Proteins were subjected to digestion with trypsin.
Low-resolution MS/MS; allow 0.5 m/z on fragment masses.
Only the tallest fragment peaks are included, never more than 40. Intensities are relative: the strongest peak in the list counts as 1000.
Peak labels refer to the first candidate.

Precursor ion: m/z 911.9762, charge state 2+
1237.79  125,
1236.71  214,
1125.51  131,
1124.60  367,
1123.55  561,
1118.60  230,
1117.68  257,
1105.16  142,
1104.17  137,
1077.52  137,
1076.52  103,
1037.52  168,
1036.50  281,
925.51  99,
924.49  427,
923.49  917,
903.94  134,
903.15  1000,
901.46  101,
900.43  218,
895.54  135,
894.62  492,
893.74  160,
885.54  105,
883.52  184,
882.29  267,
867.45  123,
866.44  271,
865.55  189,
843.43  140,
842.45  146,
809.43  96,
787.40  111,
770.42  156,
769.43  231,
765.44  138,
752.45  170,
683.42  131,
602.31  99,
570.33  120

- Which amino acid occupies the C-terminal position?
  It is lysine (K).

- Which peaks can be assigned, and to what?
  - 903.15: precursor-18^2
- 923.49: y(8)
- 1123.55: y(10)
- 924.49: y(8) M+1
- 1124.60: y(10) M+1
- 1036.50: y(9)
- 866.44: y(7)
- 769.43: b(7)-18
- 900.43: b(8)
- 1236.71: y(11)
- 1037.52: y(9) M+1
- 765.44: y(6)
- 683.42: y(12)^2 or b(6)-17
- 1237.79: y(11) M+1
- 867.45: y(7) M+1
- 787.40: b(7)
- 901.46: b(8) M+1
- 602.31: y(5)

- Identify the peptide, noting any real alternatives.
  {"QSLEELSIGTYENLVK": "99%"}

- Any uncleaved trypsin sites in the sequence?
  No, none.

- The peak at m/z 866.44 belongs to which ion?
  m/z 866.44 is identified as y(7), representing the last 7 residues (TYENLVK), charge 1+.

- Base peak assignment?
  The ion precursor-18^2 gives the peak at m/z 903.15; it corresponds to the whole peptide after loss of water.

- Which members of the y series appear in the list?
  y5, y6, y7, y8, y9, y10 and y11.